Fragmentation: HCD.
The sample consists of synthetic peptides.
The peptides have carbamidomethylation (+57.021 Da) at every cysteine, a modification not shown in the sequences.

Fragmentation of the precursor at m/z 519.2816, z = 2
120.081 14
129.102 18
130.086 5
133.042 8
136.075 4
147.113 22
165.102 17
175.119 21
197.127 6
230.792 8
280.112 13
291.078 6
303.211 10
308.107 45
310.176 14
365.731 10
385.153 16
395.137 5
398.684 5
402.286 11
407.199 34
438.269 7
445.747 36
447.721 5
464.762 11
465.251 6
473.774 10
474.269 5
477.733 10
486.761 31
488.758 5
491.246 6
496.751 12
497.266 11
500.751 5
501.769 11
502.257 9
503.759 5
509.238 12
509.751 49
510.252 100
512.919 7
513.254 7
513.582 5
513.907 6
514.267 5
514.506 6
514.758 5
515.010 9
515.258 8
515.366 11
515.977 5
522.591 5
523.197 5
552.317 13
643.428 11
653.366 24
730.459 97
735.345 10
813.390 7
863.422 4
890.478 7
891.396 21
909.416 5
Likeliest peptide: FCSQLVKR
Est. probability: 99%
Other possibilities: none found
Mods: only the fixed ones; Chemical formula: C45H76N14O12S; Theoretical neutral mass: 1036.5488 Da; Mass error: -0.1 ppm; Cleavages seen: 7 of 7
Peak assignments:
120.081 14 immonium F
129.102 18 none
130.086 5 none
133.042 8 immonium C(cam)
136.075 4 none
147.113 22 none
165.102 17 none
175.119 21 y1
197.127 6 none
230.792 8 none
280.112 13 a2
291.078 6 none
303.211 10 y2
308.107 45 b2
310.176 14 none
365.731 10 y6^2
385.153 16 none
395.137 5 b3
398.684 5 none
402.286 11 y3
407.199 34 none
438.269 7 none
445.747 36 y7^2
447.721 5 none
464.762 11 none
465.251 6 none
473.774 10 none
474.269 5 none
477.733 10 none
486.761 31 none
488.758 5 none
491.246 6 none
496.751 12 none
497.266 11 none
500.751 5 none
501.769 11 none
502.257 9 none
503.759 5 none
509.238 12 none
509.751 49 none
510.252 100 none
512.919 7 none
513.254 7 none
513.582 5 none
513.907 6 none
514.267 5 none
514.506 6 none
514.758 5 none
515.010 9 none
515.258 8 none
515.366 11 y4
515.977 5 none
522.591 5 none
523.197 5 b4
552.317 13 none
643.428 11 y5
653.366 24 none
730.459 97 y6
735.345 10 b6
813.390 7 none
863.422 4 none
890.478 7 y7
891.396 21 none
909.416 5 none